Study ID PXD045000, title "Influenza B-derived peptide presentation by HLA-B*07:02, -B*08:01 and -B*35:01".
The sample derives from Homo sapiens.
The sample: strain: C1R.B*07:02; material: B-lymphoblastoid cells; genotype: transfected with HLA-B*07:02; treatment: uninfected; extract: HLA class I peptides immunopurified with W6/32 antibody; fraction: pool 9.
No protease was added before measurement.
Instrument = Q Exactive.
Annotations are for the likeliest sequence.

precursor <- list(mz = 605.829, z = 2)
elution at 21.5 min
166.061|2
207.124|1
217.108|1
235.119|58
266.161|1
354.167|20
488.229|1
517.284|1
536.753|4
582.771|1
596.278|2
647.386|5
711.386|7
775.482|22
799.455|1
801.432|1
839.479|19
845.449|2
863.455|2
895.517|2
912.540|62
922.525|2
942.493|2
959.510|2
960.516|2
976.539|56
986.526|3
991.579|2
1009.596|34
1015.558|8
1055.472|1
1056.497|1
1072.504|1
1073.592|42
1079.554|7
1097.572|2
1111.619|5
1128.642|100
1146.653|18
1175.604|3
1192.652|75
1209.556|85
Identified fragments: 711.386 (y5+); 839.479 (y6+); 976.539 (y7+); 1073.592 (y8+); 235.119 (b2+); 1079.554 (b8+); 647.386 (y5-CH4SO+); 775.482 (y6-CH4SO+); 912.540 (y7-CH4SO+); 959.510 (y7-NH3+); 1009.596 (y8-CH4SO+); 217.108 (b2-H2O+); 354.167 (b3-H2O+); 801.432 (b6-H2O+); 1015.558 (b8-CH4SO+); 207.124 (a2+)
Best hit: HPHKYRM[+15.9949]LI
How sure: secure
PTMs: oxidation on M7
Monoisotopic mass: 1209.6441 Da
Protein's organism: Homo sapiens
Observed mass: 1209.643 Da
Order not shown by the fragments: Y5-L8